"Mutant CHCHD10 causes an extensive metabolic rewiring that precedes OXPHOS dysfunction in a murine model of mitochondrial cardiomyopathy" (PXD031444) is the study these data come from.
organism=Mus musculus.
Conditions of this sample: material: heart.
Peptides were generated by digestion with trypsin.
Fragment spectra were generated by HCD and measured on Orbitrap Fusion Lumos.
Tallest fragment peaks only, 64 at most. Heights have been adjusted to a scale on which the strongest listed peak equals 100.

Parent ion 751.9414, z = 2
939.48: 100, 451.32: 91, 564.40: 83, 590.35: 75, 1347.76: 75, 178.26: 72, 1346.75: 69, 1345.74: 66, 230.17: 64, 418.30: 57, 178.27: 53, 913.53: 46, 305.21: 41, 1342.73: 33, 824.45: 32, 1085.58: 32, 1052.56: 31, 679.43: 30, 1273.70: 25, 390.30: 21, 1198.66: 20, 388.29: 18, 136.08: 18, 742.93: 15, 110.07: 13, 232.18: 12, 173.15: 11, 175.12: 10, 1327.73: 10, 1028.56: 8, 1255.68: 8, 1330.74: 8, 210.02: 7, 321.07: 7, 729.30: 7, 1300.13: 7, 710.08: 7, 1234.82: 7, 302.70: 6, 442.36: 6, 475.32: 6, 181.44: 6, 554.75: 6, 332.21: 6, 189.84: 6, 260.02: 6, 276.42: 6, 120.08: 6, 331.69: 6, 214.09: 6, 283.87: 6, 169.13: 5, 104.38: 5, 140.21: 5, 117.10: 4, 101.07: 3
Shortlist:
1. [+304.2071]-LGDYADLK[+304.2071]: high
Molecular formula: C56[13C]14H113N11[15N]4O20
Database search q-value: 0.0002
Taxon: Mus musculus
Observed mass: 1501.868 Da
Residues the ladder does not order: Y4-A5
Peak annotations: Imm-Y at 136.08, tag ion at 305.21, a1 at 390.30, b1 at 418.30, y1 at 451.32, b2 at 475.32, y2 at 564.40, b3 at 590.35, y3 at 679.43, p-H2O++ at 742.93, b5 at 824.45, y5 at 913.53, b6 at 939.48, y6 at 1028.56, b7 at 1052.56, y7 at 1085.58